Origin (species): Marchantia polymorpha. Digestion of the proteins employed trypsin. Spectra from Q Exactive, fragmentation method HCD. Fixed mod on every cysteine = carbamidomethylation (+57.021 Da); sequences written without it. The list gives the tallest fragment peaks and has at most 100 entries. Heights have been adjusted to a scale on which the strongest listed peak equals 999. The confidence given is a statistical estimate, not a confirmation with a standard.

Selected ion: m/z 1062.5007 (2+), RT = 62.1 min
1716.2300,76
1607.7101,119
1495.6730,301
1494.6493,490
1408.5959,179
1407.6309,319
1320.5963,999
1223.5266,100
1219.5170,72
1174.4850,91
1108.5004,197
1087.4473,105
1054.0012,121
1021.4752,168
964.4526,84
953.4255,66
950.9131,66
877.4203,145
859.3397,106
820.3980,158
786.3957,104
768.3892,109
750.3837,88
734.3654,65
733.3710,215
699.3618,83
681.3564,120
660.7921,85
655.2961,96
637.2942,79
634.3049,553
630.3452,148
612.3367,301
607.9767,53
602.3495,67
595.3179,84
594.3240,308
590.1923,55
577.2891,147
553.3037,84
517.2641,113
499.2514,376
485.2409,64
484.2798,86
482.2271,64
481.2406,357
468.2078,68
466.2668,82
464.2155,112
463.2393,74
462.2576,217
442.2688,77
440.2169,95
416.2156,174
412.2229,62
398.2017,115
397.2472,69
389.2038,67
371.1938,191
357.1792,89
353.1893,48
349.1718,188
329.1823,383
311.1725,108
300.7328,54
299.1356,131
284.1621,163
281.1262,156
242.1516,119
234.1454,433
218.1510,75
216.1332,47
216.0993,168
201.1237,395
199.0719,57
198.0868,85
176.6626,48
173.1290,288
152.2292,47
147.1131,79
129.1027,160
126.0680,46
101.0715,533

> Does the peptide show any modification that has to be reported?
The answer is no.

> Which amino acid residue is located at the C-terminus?
The residue is lysine (K).

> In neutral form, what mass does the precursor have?
2122.987 Da, the result of (m/z minus 1.00728) times 2.

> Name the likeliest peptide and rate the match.
SLQSTLSSPDSGSGSVGDLDSK
Confidence: confident
Not ruled out: -

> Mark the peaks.
y1 +K (147.1131) | y2 +S (234.1454) | y3 +D (349.1718) | y4 +L (462.2576) | y5 +D (577.2891) | y6 +G (634.3049) | y7 +V (733.3710) | y8 +S (820.3980) | y9 +G (877.4203) | y10 +S (964.4526) | y11 +G (1021.4752) | y12 +S (1108.5004) | y13 +D (1223.5266) | y14 +P (1320.5963) | y14²⁺ (660.7921) | y15 +S (1407.6309) | y16 +S (1494.6493) | y17 +L (1607.7101) | b2 +SL (201.1237) | b3 +Q (329.1823) | b4 +S (416.2156) | b5 +T (517.2641) | b6 +L (630.3452) | y1-H2O (129.1027) | y2-H2O (216.1332) | y20-H2O²⁺ (953.4255) | b3-H2O (311.1725) | b4-H2O (398.2017) | b5-H2O (499.2514) | b6-H2O (612.3367) | b7-H2O (699.3618) | b8-H2O (786.3957) | a2 (173.1290) | a6 (602.3495) | prec-NH3²⁺ (1054.0012) | int QS-H2O (198.0868) | int QS (216.0993) | int LQ (242.1516) | int STLS (389.2038) | immonium Q (101.0715)

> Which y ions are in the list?
y1, y2, y3, y4, y5, y6, y7, y8, y9, y10, y11, y12, y13, y14, y15, y16 and y17.

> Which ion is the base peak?
The signal at m/z 1320.5963 is annotated y14: the last 14 residues (PDSGSGSVGDLDSK), charge 1+.